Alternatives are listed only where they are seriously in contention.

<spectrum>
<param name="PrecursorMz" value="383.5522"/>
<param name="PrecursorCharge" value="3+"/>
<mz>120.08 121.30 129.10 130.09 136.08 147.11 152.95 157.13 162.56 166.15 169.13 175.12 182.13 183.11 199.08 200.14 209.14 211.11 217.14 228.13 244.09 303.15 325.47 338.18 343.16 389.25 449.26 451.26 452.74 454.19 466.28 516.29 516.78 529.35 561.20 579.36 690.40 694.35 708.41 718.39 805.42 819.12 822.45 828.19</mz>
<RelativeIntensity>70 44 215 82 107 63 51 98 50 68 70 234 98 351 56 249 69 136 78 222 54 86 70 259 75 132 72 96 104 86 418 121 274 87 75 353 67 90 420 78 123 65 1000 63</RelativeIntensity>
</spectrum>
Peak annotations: y1 +K = 147.11, y3 +YR = 466.28, y4 +I = 579.36, y5 +E = 708.41, y6 +N = 822.45, b2 +VQ = 228.13, y1-H2O = 129.10, y1-NH3 = 130.09, y5-H2O = 690.40, y6-NH3 = 805.42, y8-H2O^2 = 516.29, y8-NH3^2 = 516.78, b2-NH3 = 211.11, a2 = 200.14, int. VNE = 343.16, Y immonium = 136.08
Rank 1: VQVNEIYRK 99%
Modified residues: none | Molecular formula: C51H85N15O15 | Bonds covered: 6 of 8 | Protein match: non-specific serine/threonine protein kinase (LOC113492874, A0A7E5VDN2) | Taxon: Trichoplusia ni | Order not fixed by the main ion series: V1-Q2, Y7-R8

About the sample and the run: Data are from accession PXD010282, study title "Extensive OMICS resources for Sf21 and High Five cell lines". The study covers Spodoptera frugiperda and Trichoplusia ni. Peptides were produced with trypsin as the protease. Multiply charged fragments may be listed at their singly charged m/z, since the data were charge-deconvoluted.